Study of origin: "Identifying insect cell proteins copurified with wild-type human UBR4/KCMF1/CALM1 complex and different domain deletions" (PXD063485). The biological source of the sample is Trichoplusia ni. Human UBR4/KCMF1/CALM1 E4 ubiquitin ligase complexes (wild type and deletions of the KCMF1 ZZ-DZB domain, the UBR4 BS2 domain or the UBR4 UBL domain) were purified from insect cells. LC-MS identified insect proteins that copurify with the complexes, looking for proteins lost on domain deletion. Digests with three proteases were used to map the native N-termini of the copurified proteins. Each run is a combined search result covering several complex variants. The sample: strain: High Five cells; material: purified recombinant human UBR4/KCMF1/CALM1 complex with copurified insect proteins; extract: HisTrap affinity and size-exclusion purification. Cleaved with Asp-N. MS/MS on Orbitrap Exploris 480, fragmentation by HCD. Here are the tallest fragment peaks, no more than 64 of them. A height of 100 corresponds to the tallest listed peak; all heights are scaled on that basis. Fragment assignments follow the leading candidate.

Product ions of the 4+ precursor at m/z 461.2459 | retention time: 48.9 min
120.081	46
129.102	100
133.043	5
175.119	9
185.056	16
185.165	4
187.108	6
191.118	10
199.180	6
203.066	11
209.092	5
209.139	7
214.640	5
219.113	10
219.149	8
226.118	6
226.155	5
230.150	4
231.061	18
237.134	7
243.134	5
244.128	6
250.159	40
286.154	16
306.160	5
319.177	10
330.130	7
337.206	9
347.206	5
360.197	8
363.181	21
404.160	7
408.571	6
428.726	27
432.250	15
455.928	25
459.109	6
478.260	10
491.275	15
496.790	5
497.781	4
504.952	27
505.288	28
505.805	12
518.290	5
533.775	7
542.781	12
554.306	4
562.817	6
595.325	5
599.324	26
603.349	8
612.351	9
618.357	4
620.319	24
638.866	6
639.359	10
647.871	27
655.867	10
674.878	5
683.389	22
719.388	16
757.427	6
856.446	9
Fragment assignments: 250.159 y4++; 337.206 y8+++; 562.817 y9++; 612.351 y10++; 408.571 y10+++; 647.871 y11++; 432.250 y11+++; 683.389 y12++; 455.928 y12+++; 504.952 y13+++; 231.061 b2+; 330.130 b3+; 496.790 y8-NH3++; 554.306 y9-NH3++; 603.349 y10-H2O++; 638.866 y11-H2O++; 639.359 y11-NH3++; 674.878 y12-NH3++; 203.066 a2+; 120.081 F immonium; 505.288 y13+++ isotope
Plausible peptides:
#1 DDVFAAVDKPREPRRA (prob. 0.99)
Chemical formula: C79H128N26O25 | Monoisotopic mass: 1840.9544 Da | Precursor error: +0.1 ppm | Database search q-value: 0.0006 | Protein match: BRCA2-interacting transcriptional repressor EMSY (LOC113493186, A0A7E5VEX5) | Residues: 985-1000 | Taxon: Trichoplusia ni | Precursor neutral mass: 1840.954 Da | Order not shown by the fragments: K9-E12, P13-A16